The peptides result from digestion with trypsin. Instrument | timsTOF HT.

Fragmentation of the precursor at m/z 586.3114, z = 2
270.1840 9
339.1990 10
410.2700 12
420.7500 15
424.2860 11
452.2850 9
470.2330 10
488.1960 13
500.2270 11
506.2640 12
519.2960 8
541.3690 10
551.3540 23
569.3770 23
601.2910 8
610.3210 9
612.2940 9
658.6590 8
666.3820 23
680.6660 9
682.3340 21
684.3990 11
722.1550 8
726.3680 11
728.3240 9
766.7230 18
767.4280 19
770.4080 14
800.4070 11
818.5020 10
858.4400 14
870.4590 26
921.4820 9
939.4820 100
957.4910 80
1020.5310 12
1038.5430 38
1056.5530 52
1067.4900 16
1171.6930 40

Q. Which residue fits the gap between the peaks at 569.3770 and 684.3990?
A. A gap of 115.0220 fits aspartate (D), residue mass 115.0269.

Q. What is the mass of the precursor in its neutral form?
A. 1170.608 Da, which is the difference m/z − 1.00728 multiplied by 2.

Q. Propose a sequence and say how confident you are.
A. EKVLVDEGSVP, secure

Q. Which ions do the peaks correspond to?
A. 339.1990 [b3-H2O], 452.2850 [b4-H2O], 470.2330 [y5-H2O], 541.3690 [a5], 551.3540 [b5-H2O], 569.3770 [b5], 666.3820 [b6-H2O], 684.3990 [b6], 870.4590 [b8], 939.4820 [b9-H2O], 957.4910 [b9], 1038.5430 [b10-H2O], 1056.5530 [b10]